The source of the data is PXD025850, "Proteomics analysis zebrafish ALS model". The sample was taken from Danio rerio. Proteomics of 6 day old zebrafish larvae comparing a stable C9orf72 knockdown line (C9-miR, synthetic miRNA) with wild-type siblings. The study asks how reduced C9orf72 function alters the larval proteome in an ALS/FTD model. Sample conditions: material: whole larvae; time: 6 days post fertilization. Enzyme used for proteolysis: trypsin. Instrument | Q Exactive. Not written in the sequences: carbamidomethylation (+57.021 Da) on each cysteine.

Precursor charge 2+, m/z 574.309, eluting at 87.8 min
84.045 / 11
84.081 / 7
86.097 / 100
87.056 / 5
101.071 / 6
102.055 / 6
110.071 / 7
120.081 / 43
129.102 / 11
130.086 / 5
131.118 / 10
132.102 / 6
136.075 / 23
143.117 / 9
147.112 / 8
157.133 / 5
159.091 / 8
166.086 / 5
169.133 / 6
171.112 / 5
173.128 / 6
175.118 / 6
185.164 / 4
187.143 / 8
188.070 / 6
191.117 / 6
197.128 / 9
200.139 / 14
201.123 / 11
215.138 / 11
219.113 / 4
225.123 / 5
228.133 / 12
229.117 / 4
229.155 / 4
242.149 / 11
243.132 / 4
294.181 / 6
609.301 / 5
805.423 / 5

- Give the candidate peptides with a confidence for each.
  LQTPVWEFK
Probability correct: 0.99

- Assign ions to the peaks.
  84.045 [immonium E-H2O]; 84.081 [immonium K-NH3]; 86.097 [immonium L/I]; 101.071 [immonium Q]; 102.055 [immonium E]; 120.081 [immonium F]; 129.102 [y1-H2O]; 130.086 [y1-NH3]; 147.112 [y1]; 159.091 [immonium W]; 169.133 [internal PV-CO]; 197.128 [internal PV]; 225.123 [b2-NH3]; 242.149 [b2]; 294.181 [y2]; 609.301 [y4]; 805.423 [y6]